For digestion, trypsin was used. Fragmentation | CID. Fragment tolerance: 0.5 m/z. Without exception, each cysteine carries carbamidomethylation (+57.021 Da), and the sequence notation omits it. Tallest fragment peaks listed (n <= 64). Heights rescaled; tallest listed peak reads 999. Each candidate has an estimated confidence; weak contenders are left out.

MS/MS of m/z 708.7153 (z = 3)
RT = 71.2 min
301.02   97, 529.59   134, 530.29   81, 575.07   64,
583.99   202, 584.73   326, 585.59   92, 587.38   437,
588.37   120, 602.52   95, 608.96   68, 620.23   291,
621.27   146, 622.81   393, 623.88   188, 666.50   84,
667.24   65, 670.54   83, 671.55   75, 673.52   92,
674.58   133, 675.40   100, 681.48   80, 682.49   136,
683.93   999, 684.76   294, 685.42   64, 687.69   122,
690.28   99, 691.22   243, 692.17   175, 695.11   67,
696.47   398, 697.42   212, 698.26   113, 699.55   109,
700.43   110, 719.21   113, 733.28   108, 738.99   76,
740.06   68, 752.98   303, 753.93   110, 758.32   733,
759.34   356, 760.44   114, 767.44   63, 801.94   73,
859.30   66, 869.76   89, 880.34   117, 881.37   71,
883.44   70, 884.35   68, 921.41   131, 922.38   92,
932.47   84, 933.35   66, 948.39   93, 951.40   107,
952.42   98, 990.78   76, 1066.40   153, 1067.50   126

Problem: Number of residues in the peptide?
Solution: 17 residues.

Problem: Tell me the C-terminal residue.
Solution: Lysine, written K.

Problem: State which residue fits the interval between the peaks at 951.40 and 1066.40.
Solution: The step is 115.00; aspartate (D) has residue mass 115.03 and matches it.

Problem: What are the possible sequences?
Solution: RLFIIDYHDAFLPYVNK
How sure: very high
Other candidates: n/a

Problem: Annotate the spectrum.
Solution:
- 620.23: y5+
- 733.28: y6+
- 880.34: y7+
- 951.40: y8+
- 1066.40: y9+
- 602.52: y10++
- 683.93: y11++
- 530.29: b4+
- 758.32: b6+
- 921.41: b7+
- 529.59: b8++
- 587.38: b9++
- 622.81: b10++
- 696.47: b11++
- 752.98: b12++
- 932.47: b15++
- 621.27: y5+ isotope
- 759.34: b6+ isotope
- 881.37: y7+ isotope
- 922.38: b7+ isotope
- 1067.50: y9+ isotope